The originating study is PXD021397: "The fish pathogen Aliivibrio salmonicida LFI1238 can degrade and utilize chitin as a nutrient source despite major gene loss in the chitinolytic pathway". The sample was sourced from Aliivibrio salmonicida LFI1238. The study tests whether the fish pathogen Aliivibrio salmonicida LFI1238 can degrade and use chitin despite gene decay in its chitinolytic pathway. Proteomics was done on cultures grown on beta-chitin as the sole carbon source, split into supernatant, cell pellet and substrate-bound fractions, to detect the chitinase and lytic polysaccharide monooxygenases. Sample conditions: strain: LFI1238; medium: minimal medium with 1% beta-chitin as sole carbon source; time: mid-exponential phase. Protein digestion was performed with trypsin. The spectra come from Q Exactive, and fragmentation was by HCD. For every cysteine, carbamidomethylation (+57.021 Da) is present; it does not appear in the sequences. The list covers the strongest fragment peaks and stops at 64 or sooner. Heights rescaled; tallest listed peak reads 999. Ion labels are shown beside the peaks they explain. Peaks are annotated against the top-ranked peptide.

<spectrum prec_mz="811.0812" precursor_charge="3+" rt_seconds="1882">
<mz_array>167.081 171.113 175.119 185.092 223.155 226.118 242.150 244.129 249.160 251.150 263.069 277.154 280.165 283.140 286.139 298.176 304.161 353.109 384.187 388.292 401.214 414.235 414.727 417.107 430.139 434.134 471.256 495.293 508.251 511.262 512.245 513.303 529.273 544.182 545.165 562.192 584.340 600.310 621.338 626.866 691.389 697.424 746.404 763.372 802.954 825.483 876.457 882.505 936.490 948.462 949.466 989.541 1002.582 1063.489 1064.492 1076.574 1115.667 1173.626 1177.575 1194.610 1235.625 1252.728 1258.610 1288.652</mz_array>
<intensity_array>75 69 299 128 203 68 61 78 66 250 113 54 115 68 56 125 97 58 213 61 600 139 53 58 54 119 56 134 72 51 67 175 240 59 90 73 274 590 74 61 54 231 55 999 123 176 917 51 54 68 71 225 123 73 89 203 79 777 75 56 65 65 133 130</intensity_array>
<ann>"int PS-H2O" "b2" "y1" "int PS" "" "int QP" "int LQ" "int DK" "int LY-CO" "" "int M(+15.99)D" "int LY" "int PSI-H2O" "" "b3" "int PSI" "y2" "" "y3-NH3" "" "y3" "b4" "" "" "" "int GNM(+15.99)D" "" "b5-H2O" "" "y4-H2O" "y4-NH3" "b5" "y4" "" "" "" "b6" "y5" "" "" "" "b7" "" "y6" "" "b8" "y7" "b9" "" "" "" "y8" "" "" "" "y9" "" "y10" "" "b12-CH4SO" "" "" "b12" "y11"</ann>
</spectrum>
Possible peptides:
1. IGDKVALQGNM(+15.99)DPSILYAQPER (firm)
Modifications: oxidation on M11
Chemical formula: C105H171N29O35S
Error: +0.2 ppm
Bonds covered: 19 of 21
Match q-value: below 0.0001
Protein: Uroporphyrinogen decarboxylase (hemE, B6ENB7)
Protein positions: 282-303
Order not fixed by the main ion series: I1-G2, N10-M11
Another precursor seems to contribute: EIQHLLDLSADLKK (2+), giving y3 388.29, b4 508.25, b5 621.34, y9 1002.58, y10 1115.67, b11 1235.63, y11 1252.73